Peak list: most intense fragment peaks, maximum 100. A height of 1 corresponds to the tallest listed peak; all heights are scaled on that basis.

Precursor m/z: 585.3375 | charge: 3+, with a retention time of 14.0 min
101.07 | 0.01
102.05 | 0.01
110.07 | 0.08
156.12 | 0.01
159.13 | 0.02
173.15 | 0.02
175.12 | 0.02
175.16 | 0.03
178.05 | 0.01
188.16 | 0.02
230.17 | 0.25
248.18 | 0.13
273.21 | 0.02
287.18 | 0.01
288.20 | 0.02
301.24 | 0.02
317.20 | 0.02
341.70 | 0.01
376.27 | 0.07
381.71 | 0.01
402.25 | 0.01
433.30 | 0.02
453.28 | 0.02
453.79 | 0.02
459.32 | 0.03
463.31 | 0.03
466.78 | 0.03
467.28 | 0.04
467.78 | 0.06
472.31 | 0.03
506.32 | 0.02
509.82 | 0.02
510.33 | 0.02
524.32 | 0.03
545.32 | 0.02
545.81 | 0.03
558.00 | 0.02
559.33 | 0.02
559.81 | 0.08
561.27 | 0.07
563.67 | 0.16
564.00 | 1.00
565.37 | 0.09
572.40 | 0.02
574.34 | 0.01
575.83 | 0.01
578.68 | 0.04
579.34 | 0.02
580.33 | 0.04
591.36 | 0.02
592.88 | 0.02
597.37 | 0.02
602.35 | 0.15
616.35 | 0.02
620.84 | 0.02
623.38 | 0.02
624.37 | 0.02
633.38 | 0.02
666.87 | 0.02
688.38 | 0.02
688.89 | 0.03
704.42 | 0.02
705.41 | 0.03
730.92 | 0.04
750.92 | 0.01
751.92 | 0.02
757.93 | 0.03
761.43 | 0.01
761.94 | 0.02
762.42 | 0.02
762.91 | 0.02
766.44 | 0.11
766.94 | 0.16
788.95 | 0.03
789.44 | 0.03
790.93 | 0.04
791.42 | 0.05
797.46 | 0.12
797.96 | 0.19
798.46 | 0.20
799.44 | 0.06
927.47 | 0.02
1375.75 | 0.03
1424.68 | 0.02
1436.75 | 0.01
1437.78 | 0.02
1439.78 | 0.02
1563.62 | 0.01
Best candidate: (tmt)-SEDK(tmt)AEIM(ox)K(tmt), fairly high
PTMs: a TMT 6/10/11-plex tag on the N-terminus, a TMT 6/10/11-plex tag on K4, oxidation on M8 and a TMT 6/10/11-plex tag on K9
Molecular formula: C67[13C]12H135N14[15N]3O24S
Theoretical neutral mass: 1752.9900 Da
Precursor mass error: +0.4 ppm
Intensity explained: 37%
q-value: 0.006
Protein: RNA-binding protein 26 (RBM26, A0A1D5NWP6)
Residues: 775-783
Species: Gallus gallus
Precursor neutral mass: 1752.991 Da
Order taken from the database: E2-D3, K4-E6
Assigned peaks: y1 +K(tmt) = 376.27 | y6^2 = 597.37 | y8 +ED = 1437.78 | b1 +(tmt)-S = 317.20 | b3 +ED = 561.27 | b6^2 +K(tmt)AE = 559.81 | b7^2 +I = 616.35 | y6-CH4SO^2 = 565.37 | p-CH4SO^3 = 564.00 | p-H2O^3 = 579.34 | immonium E = 102.05 | intact tag = 230.17

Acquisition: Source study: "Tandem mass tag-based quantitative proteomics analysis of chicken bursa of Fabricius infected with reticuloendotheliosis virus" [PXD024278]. This sample is of Gallus gallus origin. Sample conditions: strain: specific-pathogen-free chicken; material: bursa of Fabricius; fraction: 8. The enzyme used for digestion was trypsin. Fragmentation: HCD; instrument: Q Exactive Plus.